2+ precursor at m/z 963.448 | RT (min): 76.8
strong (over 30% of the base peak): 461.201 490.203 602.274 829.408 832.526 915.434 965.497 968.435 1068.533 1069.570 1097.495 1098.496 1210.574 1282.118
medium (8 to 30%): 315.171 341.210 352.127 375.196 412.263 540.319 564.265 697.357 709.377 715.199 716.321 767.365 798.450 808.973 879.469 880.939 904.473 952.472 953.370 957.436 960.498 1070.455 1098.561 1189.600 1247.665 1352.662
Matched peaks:
968.435,y_8
829.408,b_7
602.274,b_5
1097.495,y_9
1210.574,y_10
716.321,b_6
Peptide: (pyro)-QTEFLNIEPFDYEAAR
Estimated confidence: 0.90
Modifications: cyclisation to pyroglutamate on the N-terminus
Elemental formula: C88H124N20O29
Calculated monoisotopic mass: 1924.8843 Da
Explained intensity: 22%
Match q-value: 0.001
Stretches of unproven order: Q1-L5, P9-R16

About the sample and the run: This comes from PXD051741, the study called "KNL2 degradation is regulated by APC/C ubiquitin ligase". Organism(s): Arabidopsis thaliana. Sample details: extract: IgG bead affinity purification, in-gel tryptic digest. The sample was digested using trypsin. Tandem mass spectra were obtained on maXis.